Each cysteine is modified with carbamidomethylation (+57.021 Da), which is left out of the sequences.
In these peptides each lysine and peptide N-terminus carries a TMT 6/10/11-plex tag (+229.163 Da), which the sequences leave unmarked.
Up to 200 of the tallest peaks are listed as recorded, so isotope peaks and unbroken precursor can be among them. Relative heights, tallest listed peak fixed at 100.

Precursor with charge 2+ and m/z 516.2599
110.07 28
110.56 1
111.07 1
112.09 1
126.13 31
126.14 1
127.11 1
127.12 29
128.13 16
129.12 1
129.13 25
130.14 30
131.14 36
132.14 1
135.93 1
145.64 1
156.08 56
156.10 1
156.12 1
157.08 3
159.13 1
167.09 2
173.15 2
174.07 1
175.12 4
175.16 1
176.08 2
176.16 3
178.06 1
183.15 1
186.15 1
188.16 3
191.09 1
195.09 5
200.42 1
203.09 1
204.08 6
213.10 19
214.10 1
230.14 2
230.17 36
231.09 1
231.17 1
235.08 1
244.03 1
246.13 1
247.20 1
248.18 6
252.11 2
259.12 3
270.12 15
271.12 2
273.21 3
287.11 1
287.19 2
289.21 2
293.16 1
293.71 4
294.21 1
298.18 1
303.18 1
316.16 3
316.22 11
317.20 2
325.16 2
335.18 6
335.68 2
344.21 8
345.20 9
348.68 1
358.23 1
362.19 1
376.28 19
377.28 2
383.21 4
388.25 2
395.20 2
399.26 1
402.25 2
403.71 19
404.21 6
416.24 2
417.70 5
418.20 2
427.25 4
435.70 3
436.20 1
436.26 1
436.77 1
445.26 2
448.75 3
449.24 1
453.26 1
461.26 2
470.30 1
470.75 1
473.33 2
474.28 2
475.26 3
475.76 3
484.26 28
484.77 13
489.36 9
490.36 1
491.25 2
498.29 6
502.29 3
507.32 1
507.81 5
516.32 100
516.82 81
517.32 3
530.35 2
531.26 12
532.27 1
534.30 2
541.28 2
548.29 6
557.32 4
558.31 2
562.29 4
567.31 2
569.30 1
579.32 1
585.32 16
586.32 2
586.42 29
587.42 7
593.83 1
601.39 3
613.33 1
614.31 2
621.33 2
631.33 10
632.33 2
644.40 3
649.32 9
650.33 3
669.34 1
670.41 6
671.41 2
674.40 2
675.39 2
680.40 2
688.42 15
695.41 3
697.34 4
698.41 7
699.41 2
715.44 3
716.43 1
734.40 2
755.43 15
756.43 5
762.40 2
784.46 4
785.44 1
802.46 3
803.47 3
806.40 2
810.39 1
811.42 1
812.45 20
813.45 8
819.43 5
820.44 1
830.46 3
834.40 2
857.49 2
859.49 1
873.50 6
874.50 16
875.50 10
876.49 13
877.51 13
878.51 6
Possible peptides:
  NM(+15.99)ASLGGH 0.99
Modifications: oxidation on M2
Elemental formula: C39[13C]4H71N12[15N]O14S
Calculated mass: 1030.5069 Da
Error: -1.6 ppm
Cleavages seen: 7 of 7
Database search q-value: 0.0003
Neutral mass: 1030.505 Da
Order taken from the database: none
Assignments: 110.07: imm H, 111.07: imm H isotope, 126.13: tag reporter, 127.12: tag reporter, 128.13: tag reporter, 129.13: tag reporter, 130.14: tag reporter, 131.14: tag reporter, 132.14: tag reporter isotope, 156.08: y1+, 157.08: y1+ isotope, 195.09: y2-H2O+, 213.10: y2+, 214.10: y2+ isotope, 230.17: tag ion, 231.17: tag ion isotope, 252.11: y3-H2O+, 270.12: y3+, 271.12: y3+ isotope, 316.22: a1+, 344.21: b1+, 383.21: y4+, 427.25: b2-CH4SO+, 484.26: precursor-CH4SO++, 484.77: precursor-CH4SO++ isotope, 491.25: b2+, 498.29: b3-CH4SO+, 534.30: a3+, 541.28: y6+, 562.29: b3+, 585.32: b4-CH4SO+, 649.32: b4+, 650.33: b4+ isotope, 698.41: b5-CH4SO+, 699.41: b5-CH4SO+ isotope, 734.40: a5+, 755.43: b6-CH4SO+, 756.43: b6-CH4SO+ isotope, 762.40: b5+, 812.45: b7-CH4SO+, 813.45: b7-CH4SO+ isotope, 819.43: b6+, 820.44: b6+ isotope

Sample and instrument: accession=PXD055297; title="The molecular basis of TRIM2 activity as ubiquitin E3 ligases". Organisms in this study: Homo sapiens and Mus musculus. Conditions of this sample: method: TMT isobaric labelling, high pH reversed-phase fractionation, nanoLC-MS/MS DDA; fraction: fraction 10. The digestion used trypsin. Fragmentation method: HCD.